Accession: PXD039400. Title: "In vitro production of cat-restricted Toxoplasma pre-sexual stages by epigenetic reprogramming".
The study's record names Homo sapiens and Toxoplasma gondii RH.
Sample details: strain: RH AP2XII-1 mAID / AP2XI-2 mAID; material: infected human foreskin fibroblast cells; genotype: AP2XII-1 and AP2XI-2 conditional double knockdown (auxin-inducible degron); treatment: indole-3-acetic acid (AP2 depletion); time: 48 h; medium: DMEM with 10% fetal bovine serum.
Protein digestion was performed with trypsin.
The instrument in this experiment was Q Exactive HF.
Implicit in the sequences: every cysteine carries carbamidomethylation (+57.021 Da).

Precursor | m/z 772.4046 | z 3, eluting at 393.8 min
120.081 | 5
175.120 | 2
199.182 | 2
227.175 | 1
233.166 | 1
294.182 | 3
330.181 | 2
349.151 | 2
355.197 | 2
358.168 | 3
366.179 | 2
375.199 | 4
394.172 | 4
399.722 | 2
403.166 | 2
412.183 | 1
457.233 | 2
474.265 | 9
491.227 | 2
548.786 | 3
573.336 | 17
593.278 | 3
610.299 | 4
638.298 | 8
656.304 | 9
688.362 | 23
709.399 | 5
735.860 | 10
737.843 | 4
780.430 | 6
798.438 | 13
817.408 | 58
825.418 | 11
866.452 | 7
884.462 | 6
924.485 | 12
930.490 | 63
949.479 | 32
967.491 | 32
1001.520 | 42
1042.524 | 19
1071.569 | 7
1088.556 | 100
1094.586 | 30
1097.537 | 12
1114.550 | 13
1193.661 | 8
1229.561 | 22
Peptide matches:
#1 EPANPFPLTFLSALEDVVAER | 99%
Precursor mass error: +3.2 ppm; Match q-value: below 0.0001
Peaks accounted for:
  1088.556 y10
  930.490 y8
  817.408 y7
  1001.520 y9
  967.491 b9
  949.479 b9-H2O
  688.362 y6
  573.336 y5
  1114.550 b10
  1097.537 b10-NH3
  656.304 b6
  474.265 y4
  638.298 b6-H2O
  866.452 b8
  120.081 immonium F
  394.172 b4-H2O
  375.199 y3
  358.168 y3-NH3
  457.233 y4-NH3
  175.120 y1
  491.227 b5-H2O
  412.183 b4